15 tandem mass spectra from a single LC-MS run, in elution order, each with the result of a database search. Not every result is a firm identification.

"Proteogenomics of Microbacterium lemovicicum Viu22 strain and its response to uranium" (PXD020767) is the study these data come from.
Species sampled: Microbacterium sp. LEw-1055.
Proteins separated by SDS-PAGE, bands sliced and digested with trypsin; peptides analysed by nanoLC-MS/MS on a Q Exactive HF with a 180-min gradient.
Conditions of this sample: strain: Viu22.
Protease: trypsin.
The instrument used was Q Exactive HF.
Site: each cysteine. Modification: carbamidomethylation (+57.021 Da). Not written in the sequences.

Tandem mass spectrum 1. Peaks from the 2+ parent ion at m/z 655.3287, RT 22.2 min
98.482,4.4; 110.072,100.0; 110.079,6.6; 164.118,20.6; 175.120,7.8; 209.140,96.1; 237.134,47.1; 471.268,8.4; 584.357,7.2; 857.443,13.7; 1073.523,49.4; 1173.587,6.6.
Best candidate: HVSESGEIPAGAR (0.90)
Error: +0.5 ppm
Bonds covered: 5 of 12
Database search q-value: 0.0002
Matched peaks:
imm H: 110.072
a2: 209.140
y11: 1073.523
b2: 237.134
y9: 857.443
y5: 471.268
y1: 175.120
y6: 584.357

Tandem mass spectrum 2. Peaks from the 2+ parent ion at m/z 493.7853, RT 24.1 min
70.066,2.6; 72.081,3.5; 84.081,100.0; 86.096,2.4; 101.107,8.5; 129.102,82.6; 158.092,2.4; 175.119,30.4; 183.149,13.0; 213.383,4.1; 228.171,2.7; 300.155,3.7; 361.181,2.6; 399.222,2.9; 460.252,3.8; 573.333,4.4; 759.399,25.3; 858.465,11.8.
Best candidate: KVGELVADR (0.99)
Error: +0.4 ppm
Bonds covered: 6 of 8
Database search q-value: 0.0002
Matched peaks:
imm K-NH3: 84.081
y1: 175.119
y7: 759.399
y8: 858.465
a1: 101.107
y5: 573.333
y4: 460.252
GEL internal: 300.155
imm V: 72.081
VGEL internal: 399.222
b2: 228.171
y3: 361.181
y1-NH3: 158.092
imm L/I: 86.096

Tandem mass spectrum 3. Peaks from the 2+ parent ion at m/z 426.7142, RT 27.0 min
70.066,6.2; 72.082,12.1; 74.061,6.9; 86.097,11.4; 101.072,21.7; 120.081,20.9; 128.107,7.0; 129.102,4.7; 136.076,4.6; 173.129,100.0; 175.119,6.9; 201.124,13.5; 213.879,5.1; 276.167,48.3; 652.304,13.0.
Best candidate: TVFNDTR (0.95)
Error: +0.1 ppm
Bonds covered: 3 of 6
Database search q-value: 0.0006
Matched peaks:
a2: 173.129
y2: 276.167
imm F: 120.081
b2: 201.124
y5: 652.304
imm V: 72.082
a1: 74.061
y1: 175.119

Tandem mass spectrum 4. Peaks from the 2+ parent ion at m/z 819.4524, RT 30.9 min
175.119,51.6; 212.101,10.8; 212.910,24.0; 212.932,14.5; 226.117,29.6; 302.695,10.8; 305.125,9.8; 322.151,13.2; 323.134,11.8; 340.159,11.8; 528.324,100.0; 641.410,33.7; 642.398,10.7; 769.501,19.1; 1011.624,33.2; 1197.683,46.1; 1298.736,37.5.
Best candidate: NPQTGEEIKIPAGKR (0.99)
Error: +0.4 ppm
Bonds covered: 8 of 14
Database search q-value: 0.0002
Matched peaks:
y5: 528.324
y1: 175.119
y11: 1197.683
y12: 1298.736
y6: 641.410
y9: 1011.624
PQ internal: 226.117
y7: 769.501
b3-H2O: 322.151
b3-NH3: 323.134
b3: 340.159
b2: 212.101

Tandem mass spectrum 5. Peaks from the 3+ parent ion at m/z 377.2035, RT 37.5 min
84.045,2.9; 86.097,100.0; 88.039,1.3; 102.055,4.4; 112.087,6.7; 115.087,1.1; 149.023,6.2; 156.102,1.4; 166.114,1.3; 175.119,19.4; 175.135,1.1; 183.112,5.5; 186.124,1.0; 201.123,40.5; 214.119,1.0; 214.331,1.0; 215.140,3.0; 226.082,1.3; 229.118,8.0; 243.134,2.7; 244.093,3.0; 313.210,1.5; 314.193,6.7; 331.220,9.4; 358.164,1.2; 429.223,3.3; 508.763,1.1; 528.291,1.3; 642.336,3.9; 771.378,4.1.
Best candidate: IDIENVDRR (0.99)
Error: -0.1 ppm
Bonds covered: 4 of 8
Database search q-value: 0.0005
Matched peaks:
imm L/I: 86.097
a2: 201.123
y1: 175.119
y2: 331.220
b2: 229.118
y2-NH3: 314.193
imm R-NH3: 112.087
imm E: 102.055
y6-NH3: 771.378
y5-NH3: 642.336
y3-NH3: 429.223
EN internal: 244.093
IE-CO internal: 215.140
imm E-H2O: 84.045
IE internal: 243.134
y2-H2O: 313.210
imm D: 88.039
y4-NH3: 528.291
EN-H2O internal: 226.082
y2++: 166.114
DIE internal: 358.164
y8++: 508.763
NV internal: 214.119
NV-CO internal: 186.124

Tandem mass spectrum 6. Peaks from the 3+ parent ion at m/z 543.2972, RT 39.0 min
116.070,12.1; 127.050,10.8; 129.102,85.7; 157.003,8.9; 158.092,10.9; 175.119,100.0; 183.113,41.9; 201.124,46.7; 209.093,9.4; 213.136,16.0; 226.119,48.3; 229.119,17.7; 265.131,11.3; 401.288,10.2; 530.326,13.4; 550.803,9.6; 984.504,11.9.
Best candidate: LDGNKVEEGREILR (0.90)
Error: +0.5 ppm
Bonds covered: 5 of 13
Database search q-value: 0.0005
Matched peaks:
y1: 175.119
a2: 201.124
b2: 229.119
y4: 530.326
y8-NH3: 984.504
y1-NH3: 158.092
y3: 401.288
y9++: 550.803

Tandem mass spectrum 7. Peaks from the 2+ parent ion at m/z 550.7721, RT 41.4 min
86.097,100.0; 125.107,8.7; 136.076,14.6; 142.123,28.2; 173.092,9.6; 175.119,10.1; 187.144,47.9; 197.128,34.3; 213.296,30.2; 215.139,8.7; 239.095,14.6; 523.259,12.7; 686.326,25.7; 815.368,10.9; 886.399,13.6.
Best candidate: LTAEYANYR (0.99)
Error: -0.2 ppm
Bonds covered: 5 of 8
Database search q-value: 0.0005
Matched peaks:
imm L/I: 86.097
a2: 187.144
b2-H2O: 197.128
y5: 686.326
imm Y: 136.076
y7: 886.399
y4: 523.259
y6: 815.368
y1: 175.119
TA internal: 173.092
b2: 215.139

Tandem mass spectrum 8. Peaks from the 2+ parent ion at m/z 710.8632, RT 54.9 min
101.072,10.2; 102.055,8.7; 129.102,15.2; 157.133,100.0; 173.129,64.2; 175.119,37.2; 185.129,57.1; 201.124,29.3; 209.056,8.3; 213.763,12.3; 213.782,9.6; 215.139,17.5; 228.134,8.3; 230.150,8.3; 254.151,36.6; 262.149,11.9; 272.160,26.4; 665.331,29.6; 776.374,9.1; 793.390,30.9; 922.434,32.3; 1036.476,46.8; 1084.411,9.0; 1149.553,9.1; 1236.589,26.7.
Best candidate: AISINEQFQQSR (0.99)
Error: +0.8 ppm
Bonds covered: 8 of 11
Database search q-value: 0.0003
Matched peaks:
a2: 157.133
IS-CO internal: 173.129
b2: 185.129
y8: 1036.476
y1: 175.119
b3-H2O: 254.151
y7: 922.434
y6: 793.390
y5: 665.331
IS internal: 201.124
y10: 1236.589
b3: 272.160
y2: 262.149
imm Q: 101.072
y9: 1149.553
y6-NH3: 776.374
imm E: 102.055
IN internal: 228.134

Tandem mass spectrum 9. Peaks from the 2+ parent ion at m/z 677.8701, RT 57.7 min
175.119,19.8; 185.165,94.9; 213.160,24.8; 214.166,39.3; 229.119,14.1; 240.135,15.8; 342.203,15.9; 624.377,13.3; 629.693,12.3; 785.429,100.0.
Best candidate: IVELDPAQSVQR (0.90)
Error: +0.3 ppm
Bonds covered: 4 of 11
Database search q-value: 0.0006
Matched peaks:
y7: 785.429
a2: 185.165
b2: 213.160
y1: 175.119
b3: 342.203
VE internal: 229.119

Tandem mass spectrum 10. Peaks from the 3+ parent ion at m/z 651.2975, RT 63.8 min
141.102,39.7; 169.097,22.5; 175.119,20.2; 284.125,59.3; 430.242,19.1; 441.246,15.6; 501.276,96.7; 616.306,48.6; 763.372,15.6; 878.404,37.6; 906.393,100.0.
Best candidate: SERPSSFDPADFDAPTGR (0.90)
Error: -0.1 ppm
Bonds covered: 7 of 17
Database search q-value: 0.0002
Matched peaks:
b8: 906.393
y5: 501.276
DPA internal: 284.125
y6: 616.306
PA-CO internal: 141.102
y8: 878.404
PA internal: 169.097
y1: 175.119
y4: 430.242
y7: 763.372

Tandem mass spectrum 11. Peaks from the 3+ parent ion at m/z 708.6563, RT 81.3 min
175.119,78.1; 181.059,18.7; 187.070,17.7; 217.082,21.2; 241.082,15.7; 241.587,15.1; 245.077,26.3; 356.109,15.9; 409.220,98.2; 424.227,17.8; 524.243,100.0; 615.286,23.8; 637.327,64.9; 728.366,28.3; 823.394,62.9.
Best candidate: SGVAHYLAEDEEDALDYAR (0.90)
Error: +1.3 ppm
Bonds covered: 7 of 18
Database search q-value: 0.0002
Matched peaks:
y4: 524.243
y3: 409.220
y1: 175.119
y5: 637.327
y7: 823.394
b7: 728.366
ED internal: 245.077
b6: 615.286
ED-CO internal: 217.082
DA internal: 187.070

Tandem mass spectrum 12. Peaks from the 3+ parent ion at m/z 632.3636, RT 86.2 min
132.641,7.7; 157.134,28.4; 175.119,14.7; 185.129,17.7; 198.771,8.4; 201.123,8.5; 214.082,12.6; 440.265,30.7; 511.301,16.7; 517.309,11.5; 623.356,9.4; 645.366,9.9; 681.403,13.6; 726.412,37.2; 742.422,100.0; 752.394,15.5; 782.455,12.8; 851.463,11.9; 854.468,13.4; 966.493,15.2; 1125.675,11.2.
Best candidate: VRELLDQVSLPQALASR (0.90)
Error: +2.8 ppm
Bonds covered: 6 of 16
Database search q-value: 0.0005
Matched peaks:
y7: 742.422
b6: 726.412
AL-CO internal: 157.134
AL internal: 185.129
y1: 175.119
b7: 854.468
y5: 517.309
y6: 645.366
SL internal: 201.123

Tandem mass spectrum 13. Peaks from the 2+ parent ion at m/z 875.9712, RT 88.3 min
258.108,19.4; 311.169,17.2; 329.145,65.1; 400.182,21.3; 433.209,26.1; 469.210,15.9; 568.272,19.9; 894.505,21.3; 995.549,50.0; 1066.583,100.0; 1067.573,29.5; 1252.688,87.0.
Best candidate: AAADAVSVATISGSIVYR (0.90)
Error: +1.0 ppm
Bonds covered: 6 of 17
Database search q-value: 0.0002
Matched peaks:
y10: 1066.583
y12: 1252.688
b4: 329.145
y9: 995.549
y8: 894.505
b5: 400.182
b7-H2O: 568.272
AAD internal: 258.108

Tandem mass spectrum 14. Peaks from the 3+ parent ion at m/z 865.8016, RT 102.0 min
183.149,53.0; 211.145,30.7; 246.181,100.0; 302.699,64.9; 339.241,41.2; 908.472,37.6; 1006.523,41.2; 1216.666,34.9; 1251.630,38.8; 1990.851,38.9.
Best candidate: KFTGVEGSTVPIKETIESFDAIVK (0.60); other (0.40)
Matched peaks:
y2: 246.181
PI-CO internal: 183.149
PIK internal: 339.241
b10: 1006.523
y11: 1251.630
y8: 908.472
b12: 1216.666
PI internal: 211.145

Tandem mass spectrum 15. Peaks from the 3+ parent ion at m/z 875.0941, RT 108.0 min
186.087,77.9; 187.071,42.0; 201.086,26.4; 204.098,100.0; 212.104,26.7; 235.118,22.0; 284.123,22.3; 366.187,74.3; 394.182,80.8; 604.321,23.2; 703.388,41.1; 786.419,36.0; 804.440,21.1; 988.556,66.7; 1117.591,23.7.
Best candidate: AANHPLVTLAETMDEGADKAAELANA (0.90)
Error: +0.4 ppm
Bonds covered: 7 of 25
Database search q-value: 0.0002
Matched peaks:
y2: 204.098
b4: 394.182
y2-H2O: 186.087
a4: 366.187
b10: 988.556
y2-NH3: 187.071
b7: 703.388
b8-H2O: 786.419
AE internal: 201.086
b11: 1117.591
b6: 604.321
HP internal: 235.118
b8: 804.440